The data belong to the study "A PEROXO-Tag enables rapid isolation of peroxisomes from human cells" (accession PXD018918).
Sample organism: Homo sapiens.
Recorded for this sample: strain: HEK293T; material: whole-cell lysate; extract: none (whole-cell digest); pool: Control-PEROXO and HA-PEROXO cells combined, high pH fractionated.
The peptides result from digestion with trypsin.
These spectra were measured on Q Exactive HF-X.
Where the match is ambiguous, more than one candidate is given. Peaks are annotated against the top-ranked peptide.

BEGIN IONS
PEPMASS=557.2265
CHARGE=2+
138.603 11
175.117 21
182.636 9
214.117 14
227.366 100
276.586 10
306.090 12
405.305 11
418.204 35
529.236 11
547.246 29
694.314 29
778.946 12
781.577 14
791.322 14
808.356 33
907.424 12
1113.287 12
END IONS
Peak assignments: 175.117 (y1 +R), 418.204 (y4 +GAD), 547.246 (y5 +E), 694.314 (y6 +F), 808.356 (y7 +N), 907.424 (y8 +V), 306.090 (b3 +GC(mmts)V), 529.236 (y5-H2O), 791.322 (y7-NH3), 214.117 (int VN)
Putative IDs:
  GC(mmts)VNFEGADR | 99%
PTMs: methylthio (MMTS) blocking on C2; Molecular formula: C44H68N14O16S2; Calculated mass: 1112.4379 Da; Precursor error: +0.5 ppm; Matched intensity: 54%; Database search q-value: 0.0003; Source protein: Interferon regulatory factor 2-binding protein 1 (IRF2BP1, Q8IU81); Species: Homo sapiens; Precursor neutral mass: 1112.438 Da; Residues the ladder does not order: G1-C2, G7-D9